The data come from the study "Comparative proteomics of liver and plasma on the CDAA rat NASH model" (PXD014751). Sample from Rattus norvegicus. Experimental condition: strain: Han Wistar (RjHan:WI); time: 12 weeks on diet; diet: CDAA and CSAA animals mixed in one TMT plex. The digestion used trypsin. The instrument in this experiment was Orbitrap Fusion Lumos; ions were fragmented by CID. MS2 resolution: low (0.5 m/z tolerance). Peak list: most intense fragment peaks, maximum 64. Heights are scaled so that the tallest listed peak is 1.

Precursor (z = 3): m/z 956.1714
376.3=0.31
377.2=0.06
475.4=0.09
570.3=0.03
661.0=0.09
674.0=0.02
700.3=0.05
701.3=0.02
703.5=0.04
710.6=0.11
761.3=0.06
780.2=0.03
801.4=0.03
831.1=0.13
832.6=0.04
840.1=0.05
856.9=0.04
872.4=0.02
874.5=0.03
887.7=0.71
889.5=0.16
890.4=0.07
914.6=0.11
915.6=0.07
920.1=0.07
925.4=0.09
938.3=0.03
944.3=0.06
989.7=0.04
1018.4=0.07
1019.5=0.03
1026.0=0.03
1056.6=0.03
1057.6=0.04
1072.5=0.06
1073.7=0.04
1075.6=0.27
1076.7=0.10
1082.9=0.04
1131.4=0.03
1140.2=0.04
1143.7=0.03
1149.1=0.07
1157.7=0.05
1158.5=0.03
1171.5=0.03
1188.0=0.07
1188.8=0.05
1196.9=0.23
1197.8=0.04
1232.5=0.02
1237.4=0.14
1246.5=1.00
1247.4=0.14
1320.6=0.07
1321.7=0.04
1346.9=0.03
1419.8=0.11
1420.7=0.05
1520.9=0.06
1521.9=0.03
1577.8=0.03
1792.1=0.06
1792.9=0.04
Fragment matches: y1 +K(tmt) at 376.3, y2 +V at 475.4, y4 +DL at 703.5, y5 +E at 832.6, y6 +G at 889.5, y8 +GE at 1075.6, y9 +I at 1188.8, y11 +GT at 1346.9, y11++ at 674.0, b6 at 801.4, b7 +I at 914.6, b9 +DQ at 1157.7, b10 +Y at 1320.6, b10++ at 661.0, b11 +V at 1419.8, b11++ at 710.6, b12 +T at 1520.9, b13 +G at 1577.8, b14++ +T at 840.1, b15 +I at 1792.1, b16++ +G at 925.4, b17++ +E at 989.7, b20++ +GED at 1140.2, b21++ +L at 1196.9, b22++ +V at 1246.5, y8-H2O at 1057.6, b14-H2O++ at 831.1, b15-H2O++ at 887.7, b22-H2O++ at 1237.4, y1 isotope at 377.2, y6 isotope at 890.4, b7 isotope at 915.6, y8 isotope at 1076.7, b9 isotope at 1158.5, b10 isotope at 1321.7, b11 isotope at 1420.7, b12 isotope at 1521.9, b15 isotope at 1792.9
Top candidate: (tmt)-AEVSNAIDQYVTGTIGEGEDLVK(tmt) (99%)
Modified residues: a TMT 6/10/11-plex tag on the N-terminus and a TMT 6/10/11-plex tag on K23 | Chemical formula: C119[13C]8H206N28[15N]2O44 | Monoisotopic mass: 2865.5013 Da | Error: -3.1 ppm | Share of listed intensity explained: 80% | Bond coverage: 16 of 22 | Source protein: Bifunctional purine biosynthesis protein ATIC (Atic, O35567) | Position in protein: 485-507 | Observed mass: 2865.492 Da